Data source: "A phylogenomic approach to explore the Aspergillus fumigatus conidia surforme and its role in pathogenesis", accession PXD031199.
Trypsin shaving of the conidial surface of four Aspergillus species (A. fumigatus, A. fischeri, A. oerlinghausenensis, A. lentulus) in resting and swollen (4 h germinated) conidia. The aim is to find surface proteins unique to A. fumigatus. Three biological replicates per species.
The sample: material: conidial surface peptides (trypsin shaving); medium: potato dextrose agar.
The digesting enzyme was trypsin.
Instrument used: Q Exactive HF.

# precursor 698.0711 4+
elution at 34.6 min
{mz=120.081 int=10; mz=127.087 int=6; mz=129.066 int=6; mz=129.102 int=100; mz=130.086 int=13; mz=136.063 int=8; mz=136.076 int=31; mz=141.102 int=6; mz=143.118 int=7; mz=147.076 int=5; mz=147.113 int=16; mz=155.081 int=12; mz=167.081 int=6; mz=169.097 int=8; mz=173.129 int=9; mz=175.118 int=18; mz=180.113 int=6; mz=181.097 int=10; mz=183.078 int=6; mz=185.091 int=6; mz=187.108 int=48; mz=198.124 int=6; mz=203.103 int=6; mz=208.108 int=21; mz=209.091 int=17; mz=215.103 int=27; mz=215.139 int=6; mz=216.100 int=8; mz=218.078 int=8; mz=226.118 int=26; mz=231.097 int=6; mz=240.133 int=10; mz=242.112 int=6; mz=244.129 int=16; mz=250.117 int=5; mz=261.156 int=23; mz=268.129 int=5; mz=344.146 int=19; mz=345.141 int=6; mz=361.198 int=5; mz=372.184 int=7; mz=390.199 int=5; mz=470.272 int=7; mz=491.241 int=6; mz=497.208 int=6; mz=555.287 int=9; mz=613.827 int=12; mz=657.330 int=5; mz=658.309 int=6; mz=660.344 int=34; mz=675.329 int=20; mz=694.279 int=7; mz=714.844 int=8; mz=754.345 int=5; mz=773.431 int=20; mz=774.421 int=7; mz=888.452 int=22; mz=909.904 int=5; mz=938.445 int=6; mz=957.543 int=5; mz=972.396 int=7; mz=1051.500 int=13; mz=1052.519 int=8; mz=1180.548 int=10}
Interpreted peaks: y1 +K at 147.113 | y2 +N at 261.156 | y3 +E at 390.199 | y4 +T at 491.241 | y6 +PS at 675.329 | y12++ at 714.844 | b2 +QP at 226.118 | y1-H2O at 129.102 | y1-NH3 at 130.086 | y2-NH3 at 244.129 | y3-H2O at 372.184 | y6-NH3 at 658.309 | b2-H2O at 208.108 | b2-NH3 at 209.091 | b10-H2O at 972.396 | a2 at 198.124 | int PGS at 242.112 | int TEN at 345.141 | imm(Y) at 136.076
Match: QPAPGSSSYDKQDYRAEYAPSTENK (highly likely)
Theoretical neutral mass: 2788.2576 Da
Explained intensity: 42%
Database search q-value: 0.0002
Observed mass: 2788.255 Da
Stretches of unproven order: Q1-P2, A3-D13, Y14-A19, P20-S21